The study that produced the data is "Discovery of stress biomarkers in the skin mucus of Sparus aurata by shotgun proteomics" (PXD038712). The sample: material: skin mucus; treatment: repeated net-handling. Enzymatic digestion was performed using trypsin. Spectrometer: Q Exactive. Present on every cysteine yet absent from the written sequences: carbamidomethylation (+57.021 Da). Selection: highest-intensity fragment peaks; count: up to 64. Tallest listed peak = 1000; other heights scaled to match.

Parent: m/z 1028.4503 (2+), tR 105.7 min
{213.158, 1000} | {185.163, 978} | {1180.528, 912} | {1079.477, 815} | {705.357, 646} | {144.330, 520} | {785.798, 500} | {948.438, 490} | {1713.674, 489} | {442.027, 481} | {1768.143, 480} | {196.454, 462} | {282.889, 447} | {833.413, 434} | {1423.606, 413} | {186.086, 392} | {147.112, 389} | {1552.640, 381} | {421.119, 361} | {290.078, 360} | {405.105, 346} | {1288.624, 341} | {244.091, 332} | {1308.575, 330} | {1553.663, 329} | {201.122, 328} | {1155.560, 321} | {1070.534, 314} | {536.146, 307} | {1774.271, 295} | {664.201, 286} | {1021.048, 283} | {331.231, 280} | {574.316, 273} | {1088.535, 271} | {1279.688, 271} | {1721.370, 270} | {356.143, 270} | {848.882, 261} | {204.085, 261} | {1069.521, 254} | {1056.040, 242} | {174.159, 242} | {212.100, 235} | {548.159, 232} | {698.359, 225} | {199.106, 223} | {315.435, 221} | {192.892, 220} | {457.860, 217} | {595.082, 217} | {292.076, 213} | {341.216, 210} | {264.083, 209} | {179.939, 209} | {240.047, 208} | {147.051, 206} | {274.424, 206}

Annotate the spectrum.
147.112 y1, 185.163 a2, 213.158 b2, 331.231 y3, 405.105 CED internal, 421.119 MCE internal, 536.146 MCED internal, 574.316 y5, 705.357 y6, 833.413 y7, 948.438 y8, 1079.477 y9, 1180.528 y10, 1308.575 y11, 1423.606 y12, 1552.640 y13

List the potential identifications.
- VLMCEDQTMDQMDQALK [0.99]

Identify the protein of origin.
Caspase-8-like (LOC115573378, A0A671WWF6), residues 172 to 188.

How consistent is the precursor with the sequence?
theoretical_mz=1028.4463; error=+3.9 ppm.